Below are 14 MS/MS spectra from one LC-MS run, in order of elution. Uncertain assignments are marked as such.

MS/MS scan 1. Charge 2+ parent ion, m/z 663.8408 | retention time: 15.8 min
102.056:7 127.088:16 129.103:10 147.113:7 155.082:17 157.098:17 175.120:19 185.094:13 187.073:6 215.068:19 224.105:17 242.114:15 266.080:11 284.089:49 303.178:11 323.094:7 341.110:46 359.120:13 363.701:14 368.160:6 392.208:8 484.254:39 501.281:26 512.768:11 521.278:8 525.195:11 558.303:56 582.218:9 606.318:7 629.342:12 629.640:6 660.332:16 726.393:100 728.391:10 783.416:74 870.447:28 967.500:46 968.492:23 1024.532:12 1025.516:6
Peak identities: 175.12 y1, 728.39 y7, 484.25 b6, 102.06 immonium E
Matches: {"AAAAAQGGGGGEPRR selected as M+1": 0.30, "none of these": 0.70}

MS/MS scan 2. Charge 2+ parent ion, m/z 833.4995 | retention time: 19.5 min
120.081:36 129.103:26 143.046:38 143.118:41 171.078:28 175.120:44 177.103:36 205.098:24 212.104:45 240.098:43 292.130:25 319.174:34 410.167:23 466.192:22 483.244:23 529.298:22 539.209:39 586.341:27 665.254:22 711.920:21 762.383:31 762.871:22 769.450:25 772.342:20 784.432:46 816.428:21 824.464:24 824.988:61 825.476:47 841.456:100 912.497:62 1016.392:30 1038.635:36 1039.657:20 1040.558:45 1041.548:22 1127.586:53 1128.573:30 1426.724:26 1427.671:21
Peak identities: 1038.64 y9, 711.92 b13(2+), 129.10 y1-18, 824.99 p-17(2+)
Matches: {"GK[Methyl]NNTVGLIQLNRPK": 0.35, "none of these": 0.65}

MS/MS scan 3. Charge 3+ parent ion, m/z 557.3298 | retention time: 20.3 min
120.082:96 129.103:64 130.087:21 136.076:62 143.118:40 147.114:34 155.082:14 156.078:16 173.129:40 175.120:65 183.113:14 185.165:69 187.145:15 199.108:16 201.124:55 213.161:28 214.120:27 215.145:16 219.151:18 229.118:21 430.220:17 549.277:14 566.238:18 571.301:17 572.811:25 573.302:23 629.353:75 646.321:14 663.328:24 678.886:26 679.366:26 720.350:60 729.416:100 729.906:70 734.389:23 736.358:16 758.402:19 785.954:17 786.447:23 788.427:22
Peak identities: 175.12 y1, 572.81 y9(2+), 629.35 y10(2+), 678.89 y11(2+), 729.42 y12(2+), 785.95 y13(2+), 213.16 b2, 185.17 a2
Matches: {"VLTVINQTQK[Methyl]ENLR": 0.25, "VLTVINQTQKE[Methyl]NLR": 0.10, "none of these": 0.65}
The site of the modification is ambiguous.

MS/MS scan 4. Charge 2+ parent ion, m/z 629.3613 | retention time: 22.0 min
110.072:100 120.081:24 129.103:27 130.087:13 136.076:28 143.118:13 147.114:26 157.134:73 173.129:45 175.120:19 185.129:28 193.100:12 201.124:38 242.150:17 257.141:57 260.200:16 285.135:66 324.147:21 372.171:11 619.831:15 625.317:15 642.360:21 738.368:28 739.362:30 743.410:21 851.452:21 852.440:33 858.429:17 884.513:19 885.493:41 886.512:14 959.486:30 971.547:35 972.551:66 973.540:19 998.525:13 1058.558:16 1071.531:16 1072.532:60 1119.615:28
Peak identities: -
Matches: no confident match

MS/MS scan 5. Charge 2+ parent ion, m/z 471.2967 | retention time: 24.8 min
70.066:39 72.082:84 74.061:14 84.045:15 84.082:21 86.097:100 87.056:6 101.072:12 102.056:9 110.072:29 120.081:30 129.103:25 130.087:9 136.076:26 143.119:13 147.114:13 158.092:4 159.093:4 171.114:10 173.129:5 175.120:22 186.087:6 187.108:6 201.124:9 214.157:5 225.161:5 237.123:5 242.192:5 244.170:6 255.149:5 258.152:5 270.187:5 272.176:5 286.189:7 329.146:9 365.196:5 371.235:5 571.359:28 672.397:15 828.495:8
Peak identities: 175.12 y1, 571.36 y5, 828.50 y8, 171.11 b2, 371.24 b4, 158.09 y1-17, 143.12 a2, 173.13 internal VT-28, 187.11 internal SV, 201.12 internal VT, 70.07 immonium P, 72.08 immonium V, 74.06 immonium T, 86.10 immonium L/I
Matches: {"LGVTPSVIR": 0.99}

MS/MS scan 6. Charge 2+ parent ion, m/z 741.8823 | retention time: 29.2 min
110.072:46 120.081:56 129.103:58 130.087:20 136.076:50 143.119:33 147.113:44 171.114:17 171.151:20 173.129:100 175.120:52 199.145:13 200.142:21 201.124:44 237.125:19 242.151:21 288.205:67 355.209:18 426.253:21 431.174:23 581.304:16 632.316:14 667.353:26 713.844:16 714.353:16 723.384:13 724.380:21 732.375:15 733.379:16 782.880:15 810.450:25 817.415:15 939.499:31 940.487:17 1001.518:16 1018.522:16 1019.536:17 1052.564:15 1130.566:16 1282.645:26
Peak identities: 147.11 y1, 355.21 y3, 426.25 y4, 810.45 y7, 939.50 y8, 1052.56 y9, 1282.65 y11, 201.12 b2, 431.17 b4, 129.10 y1-18, 130.09 y1-17, 173.13 a2, 110.07 immonium H
Matches: {"SIDDLEEK[Formyl]VAHAK": 0.85, "none of these": 0.15}

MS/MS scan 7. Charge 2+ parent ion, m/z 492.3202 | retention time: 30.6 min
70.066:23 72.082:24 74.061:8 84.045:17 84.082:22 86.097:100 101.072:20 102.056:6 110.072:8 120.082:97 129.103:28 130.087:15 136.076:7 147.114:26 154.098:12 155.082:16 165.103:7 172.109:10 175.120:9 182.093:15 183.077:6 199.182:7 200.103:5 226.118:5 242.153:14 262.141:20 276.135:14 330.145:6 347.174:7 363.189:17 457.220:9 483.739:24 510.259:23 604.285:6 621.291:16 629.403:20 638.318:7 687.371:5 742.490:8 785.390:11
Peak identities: 147.11 y1, 629.40 y6, 742.49 y7, 242.15 b3, 129.10 y1-18, 130.09 y1-17, 101.07 a2, 72.08 immonium V, 84.08 immonium K-17, 86.10 immonium L/I
Matches: {"AGLIGGVK[Formyl]LK": 0.40, "none of these": 0.60}

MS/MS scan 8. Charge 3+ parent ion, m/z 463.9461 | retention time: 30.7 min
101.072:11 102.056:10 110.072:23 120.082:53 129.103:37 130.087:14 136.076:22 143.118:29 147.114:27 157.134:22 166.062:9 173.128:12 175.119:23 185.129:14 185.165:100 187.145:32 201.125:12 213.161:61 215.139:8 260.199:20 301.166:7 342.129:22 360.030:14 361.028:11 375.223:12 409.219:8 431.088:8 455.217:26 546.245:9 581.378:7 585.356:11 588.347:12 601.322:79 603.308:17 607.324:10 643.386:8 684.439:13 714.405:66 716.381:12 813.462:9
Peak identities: 147.11 y1, 607.32 y5, 588.35 y10(2+), 215.14 b2, 585.36 b5, 684.44 b6, 129.10 y1-18, 130.09 y1-17, 201.13 y2-17, 187.15 a2, 101.07 immonium Q, 102.06 immonium E, 120.08 immonium F
Matches: {"TLVK[Methyl]EVVQNFAK": 0.30, "TLVKE[Methyl]VVQNFAK": 0.10, "none of these": 0.60}
The site of the modification is ambiguous.

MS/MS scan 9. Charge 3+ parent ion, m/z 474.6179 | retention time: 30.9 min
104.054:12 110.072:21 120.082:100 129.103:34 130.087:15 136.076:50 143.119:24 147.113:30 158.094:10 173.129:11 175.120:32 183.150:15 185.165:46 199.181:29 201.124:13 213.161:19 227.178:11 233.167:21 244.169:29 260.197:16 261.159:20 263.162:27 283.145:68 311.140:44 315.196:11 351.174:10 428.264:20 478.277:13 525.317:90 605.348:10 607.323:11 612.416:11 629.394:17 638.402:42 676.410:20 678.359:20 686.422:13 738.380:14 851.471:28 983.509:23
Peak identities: 147.11 y1, 983.51 y8, 605.35 y10(2+), 213.16 b2, 129.10 y1-18, 130.09 y1-17, 676.41 y5-18, 185.17 a2, 136.08 immonium Y
Matches: {"IVLLDSSLEYK[Methyl]K": 0.20, "IVLLDSSLE[Methyl]YKK": 0.05, "IVLLD[Methyl]SSLEYKK": 0.05, "none of these": 0.70}
The site of the modification is ambiguous.

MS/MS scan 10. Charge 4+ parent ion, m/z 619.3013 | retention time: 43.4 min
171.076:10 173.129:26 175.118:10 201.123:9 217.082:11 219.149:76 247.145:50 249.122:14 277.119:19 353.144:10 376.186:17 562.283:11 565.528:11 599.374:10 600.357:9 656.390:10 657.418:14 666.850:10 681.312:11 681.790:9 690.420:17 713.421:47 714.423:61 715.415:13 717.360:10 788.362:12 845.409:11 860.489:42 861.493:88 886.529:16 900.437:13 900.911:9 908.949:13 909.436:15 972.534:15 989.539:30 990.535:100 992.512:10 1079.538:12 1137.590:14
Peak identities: 175.12 y1, 562.28 y4, 788.36 y12(2+), 908.95 y14(2+), 217.08 b2, 900.44 y14-17(2+), 353.14 b4-18
Matches: {"TDPGSSIQLTIH[Carbamidomethyl]DFDVEYHSR": 0.20, "TDPGSSIQLTIHDFDVEYH[Carbamidomethyl]SR": 0.05, "none of these": 0.75}
The site of the modification is ambiguous.

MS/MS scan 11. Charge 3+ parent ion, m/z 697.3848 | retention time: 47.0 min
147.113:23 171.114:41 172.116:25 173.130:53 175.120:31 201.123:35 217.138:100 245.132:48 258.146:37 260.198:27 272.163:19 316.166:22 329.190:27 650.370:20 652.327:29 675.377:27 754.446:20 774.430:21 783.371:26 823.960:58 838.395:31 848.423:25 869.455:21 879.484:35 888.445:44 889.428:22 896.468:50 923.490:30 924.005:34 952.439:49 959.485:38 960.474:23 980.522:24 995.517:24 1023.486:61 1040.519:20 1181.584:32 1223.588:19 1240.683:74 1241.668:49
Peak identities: 147.11 y1, 260.20 y2, 823.96 y14(2+), 923.49 y16(2+), 245.13 b2, 316.17 b3, 879.48 y15-17(2+), 980.52 b9-18, 217.14 a2
Matches: {"MLAQPLK[Methyl]DSDVEVYNIIK": 0.25, "MLAQPLKD[Methyl]SDVEVYNIIK": 0.05, "none of these": 0.70}
The site of the modification is ambiguous.

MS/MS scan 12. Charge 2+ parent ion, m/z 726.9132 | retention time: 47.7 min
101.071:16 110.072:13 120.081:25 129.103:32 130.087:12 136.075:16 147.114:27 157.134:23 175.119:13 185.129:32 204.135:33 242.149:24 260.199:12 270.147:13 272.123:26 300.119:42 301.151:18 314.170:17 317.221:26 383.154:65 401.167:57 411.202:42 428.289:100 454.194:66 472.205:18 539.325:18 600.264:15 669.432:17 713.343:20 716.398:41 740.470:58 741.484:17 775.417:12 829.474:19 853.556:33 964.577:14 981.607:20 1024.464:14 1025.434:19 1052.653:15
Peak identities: 147.11 y1, 260.20 y2, 428.29 y4, 669.43 y6, 740.47 y7, 853.56 y8, 981.61 y9, 1052.65 y10, 300.12 b3, 401.17 b4, 472.21 b5, 600.26 b6, 713.34 b7, 129.10 y1-18, 130.09 y1-17, 539.33 y5-17, 964.58 y9-17, 383.15 b4-18, 454.19 b5-18, 272.12 a3, 157.13 internal IA-28, 185.13 internal IA, 242.15 internal QI, 301.15 internal TAQ, 101.07 immonium Q
Matches: {"[Formyl]-GDVTAQIALQPALK": 0.90}

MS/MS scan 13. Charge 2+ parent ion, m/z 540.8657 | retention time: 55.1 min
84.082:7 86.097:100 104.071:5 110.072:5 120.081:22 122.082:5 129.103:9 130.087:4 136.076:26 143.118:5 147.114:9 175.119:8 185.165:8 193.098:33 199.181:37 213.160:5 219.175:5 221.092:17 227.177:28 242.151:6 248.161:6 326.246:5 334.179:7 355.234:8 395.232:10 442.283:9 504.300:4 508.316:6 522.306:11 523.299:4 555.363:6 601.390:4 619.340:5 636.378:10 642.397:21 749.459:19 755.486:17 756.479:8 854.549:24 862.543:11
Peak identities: 175.12 y1, 442.28 y4, 555.36 y5, 642.40 y6, 755.49 y7, 854.55 y8, 227.18 b2, 326.25 b3, 199.18 a2, 185.17 internal IV-28, 213.16 internal IV, 86.10 immonium L/I
Matches: {"LIVLSLPVAR": 0.99}

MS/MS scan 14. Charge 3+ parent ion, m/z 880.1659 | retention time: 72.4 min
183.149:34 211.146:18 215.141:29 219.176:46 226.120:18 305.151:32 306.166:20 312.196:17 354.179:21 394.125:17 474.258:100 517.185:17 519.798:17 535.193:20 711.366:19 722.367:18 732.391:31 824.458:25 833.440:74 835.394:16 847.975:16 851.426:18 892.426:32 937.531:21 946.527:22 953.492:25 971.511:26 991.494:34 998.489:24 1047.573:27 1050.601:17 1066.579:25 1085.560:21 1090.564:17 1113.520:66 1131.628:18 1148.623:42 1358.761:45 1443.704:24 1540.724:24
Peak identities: 732.39 y6, 833.44 y7, 946.53 y8, 1047.57 y9, 1148.62 y10, 1358.76 y12, 953.49 b8, 1066.58 b9, 312.20 internal LTP
Matches: {"[Formyl]-ELPSLEQKLLTPITTLTSEQIQK": 0.20, "ELPSLEQK[Formyl]LLTPITTLTSEQIQK": 0.15, "none of these": 0.65}
The site of the modification is ambiguous.

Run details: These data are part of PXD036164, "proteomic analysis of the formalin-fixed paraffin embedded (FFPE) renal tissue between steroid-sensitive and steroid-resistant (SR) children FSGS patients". The sample material stems from Homo sapiens. Conditions of this sample: material: kidney biopsy, formalin-fixed paraffin-embedded; clinical group: focal segmental glomerulosclerosis (children). Digestion: trypsin. For these measurements the instrument was Q Exactive HF and fragmentation was done by HCD.